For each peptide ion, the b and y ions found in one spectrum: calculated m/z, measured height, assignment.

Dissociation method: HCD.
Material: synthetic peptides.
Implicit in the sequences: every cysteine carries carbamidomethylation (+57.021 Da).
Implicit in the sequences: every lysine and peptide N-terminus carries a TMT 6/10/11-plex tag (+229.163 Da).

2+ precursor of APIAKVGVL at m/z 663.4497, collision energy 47
301.207; 100 [b1]
231.170; 22 [y2]
511.344; 18 [b3]
582.381; 17 [b4]
398.260; 16 [b2]
470.323; 13 [b5++]
815.555; 8 [y6]
744.518; 6 [y5]
1025.692; 6 [y8]
548.368; 5 [b7++]
519.857; 4 [b6++]
387.260; 1 [y4]
928.639; 1 [y7]

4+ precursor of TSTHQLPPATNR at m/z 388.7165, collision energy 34
392.711; 100 [b5++]
449.253; 79 [b6++]
390.210; 35 [y3]
461.247; 29 [y4]
175.119; 23 [y1]
558.299; 22 [y5]
656.357; 13 [b4]
289.162; 8 [y2]
328.682; 8 [b4++]
497.780; 8 [b7++]
345.189; 3 [y9+++]
384.722; 3 [y7++]
448.751; 3 [y8++]
784.415; 3 [b5]
279.653; 2 [y5++]
897.499; 2 [b6]
331.218; 1 [b1]

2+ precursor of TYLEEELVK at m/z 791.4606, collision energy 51
331.218; 100 [b1]
494.281; 62 [b2]
376.276; 32 [y1]
736.408; 30 [b4]
607.365; 28 [b3]
865.450; 14 [b5]
475.344; 11 [y2]
994.493; 5 [b6]
588.428; 4 [y3]
717.471; 1 [y4]

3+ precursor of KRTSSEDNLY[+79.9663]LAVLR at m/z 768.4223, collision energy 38
631.859; 100 [b7++]
175.119; 72 [y1]
866.937; 30 [b10++]
958.998; 30 [b12++]
1041.549; 30 [y8]
688.880; 24 [b8++]
288.203; 22 [y2]
574.345; 21 [b6++]
1008.532; 20 [b13++]
745.422; 19 [b9++]
1065.074; 16 [b14++]
923.479; 12 [b11++]
571.393; 9 [y5]
814.422; 9 [y6]
858.919; 7 [y14++]
372.268; 6 [b2++]
458.309; 6 [y4]
927.506; 6 [y7]
387.271; 5 [y3]

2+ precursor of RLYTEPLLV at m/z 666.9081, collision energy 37
495.285; 100 [b6++]
551.827; 51 [b7++]
446.758; 31 [b5++]
892.509; 15 [b5]
1102.646; 15 [b7]
608.369; 14 [b8++]
231.170; 12 [y2]
382.237; 5 [b4++]
386.271; 3 [b1]
118.086; 2 [y1]
344.254; 2 [y3]
441.307; 2 [y4]
989.562; 2 [b6]
499.355; 1 [b2]
662.419; 1 [b3]
763.466; 1 [b4]

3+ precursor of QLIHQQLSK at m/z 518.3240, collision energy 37
584.397; 100 [b3]
463.308; 74 [y2]
576.392; 62 [y3]
471.313; 54 [b2]
425.261; 47 [b5++]
721.456; 37 [b4]
361.232; 35 [b4++]
376.276; 35 [y1]
704.450; 35 [y4]
358.229; 24 [b1]
489.290; 21 [b6++]
832.509; 13 [y5]
485.288; 8 [y6++]
849.514; 7 [b5]
598.372; 4 [y8++]

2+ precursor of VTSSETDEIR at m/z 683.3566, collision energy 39
288.203; 100 [y2]
417.246; 62 [y3]
175.119; 60 [y1]
949.468; 52 [b7]
329.239; 41 [b1]
1037.475; 32 [y9]
1078.510; 32 [b8]
733.393; 24 [b5]
430.286; 16 [b2]
604.350; 16 [b4]
633.320; 16 [y5]
517.318; 12 [b3]
936.427; 10 [y8]
834.441; 8 [b6]
849.395; 7 [y7]
1191.594; 7 [b9]
532.273; 4 [y4]
762.363; 3 [y6]

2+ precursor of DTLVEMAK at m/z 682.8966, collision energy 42
345.197; 100 [b1]
446.245; 85 [b2]
559.329; 77 [b3]
376.276; 59 [y1]
787.440; 47 [b5]
658.397; 40 [b4]
447.313; 38 [y2]
578.353; 30 [y3]
707.396; 23 [y4]
806.464; 14 [y5]
918.480; 13 [b6]
989.518; 5 [b7]
1020.596; 5 [y7]

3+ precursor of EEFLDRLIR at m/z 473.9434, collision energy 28
279.198; 100 [y4++]
466.787; 62 [y7++]
488.255; 62 [b2]
175.119; 56 [y1]
635.324; 39 [b3]
623.356; 32 [b8++]
510.272; 25 [b6++]
863.435; 21 [b5]
401.287; 18 [y3]
566.814; 16 [b7++]
531.309; 12 [y8++]
359.213; 10 [b1]
288.203; 9 [y2]
748.408; 7 [b4]
336.711; 3 [y5++]
393.253; 3 [y6++]

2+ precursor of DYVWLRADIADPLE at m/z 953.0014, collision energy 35
774.406; 100 [b11++]
624.832; 25 [b8++]
345.197; 9 [b1]
358.197; 7 [y3]
607.329; 7 [b3]
716.893; 7 [b10++]
508.260; 5 [b2]
793.408; 5 [b4]
822.933; 5 [b12++]
681.374; 4 [b9++]
261.145; 3 [y2]
879.475; 3 [b13++]
906.492; 2 [b5]
1547.806; 2 [b11]
1248.657; 1 [b8]

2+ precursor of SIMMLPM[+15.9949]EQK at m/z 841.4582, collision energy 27
805.451; 100 [b5]
877.465; 62 [y5]
692.367; 45 [b4]
430.286; 30 [b2]
561.327; 28 [b3]
376.276; 22 [y1]
317.202; 21 [b1]
504.334; 19 [y2]
990.549; 10 [y6]
633.377; 6 [y3]
1121.590; 6 [y7]
1252.630; 6 [y8]
439.236; 4 [y5++]
1178.582; 3 [b8]
1306.641; 2 [b9]
1365.714; 2 [y9]
902.504; 1 [b6]